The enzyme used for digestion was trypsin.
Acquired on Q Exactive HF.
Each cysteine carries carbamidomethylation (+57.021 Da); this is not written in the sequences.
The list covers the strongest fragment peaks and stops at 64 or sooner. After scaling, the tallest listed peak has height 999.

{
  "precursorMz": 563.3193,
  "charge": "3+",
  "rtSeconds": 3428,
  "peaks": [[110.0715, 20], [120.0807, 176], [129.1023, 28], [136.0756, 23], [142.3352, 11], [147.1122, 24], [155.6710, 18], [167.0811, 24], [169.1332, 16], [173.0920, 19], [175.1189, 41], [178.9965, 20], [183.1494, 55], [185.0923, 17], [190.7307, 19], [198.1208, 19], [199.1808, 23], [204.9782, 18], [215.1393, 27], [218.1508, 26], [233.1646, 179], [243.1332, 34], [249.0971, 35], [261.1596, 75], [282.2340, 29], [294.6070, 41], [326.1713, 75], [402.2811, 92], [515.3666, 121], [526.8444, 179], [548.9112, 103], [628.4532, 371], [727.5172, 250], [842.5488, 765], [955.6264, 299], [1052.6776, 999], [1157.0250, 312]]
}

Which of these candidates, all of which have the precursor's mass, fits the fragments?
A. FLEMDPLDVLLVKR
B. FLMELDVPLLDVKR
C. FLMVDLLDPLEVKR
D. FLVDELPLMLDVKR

Selected: A, FLEMDPLDVLLVKR. b and y ions with a match: 10 for A, 3 for B, 3 for C and 3 for D.

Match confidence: very high
Assigned peaks:
1052.6776,y9
842.5488,y7
628.4532,y5
955.6264,y8
727.5172,y6
526.8444,y9++
233.1646,a2
120.0807,imm(F)
515.3666,y4
402.2811,y3
326.1713,internal-DPL
261.1596,b2
175.1189,y1
243.1332,internal-LE
215.1393,internal-LE-CO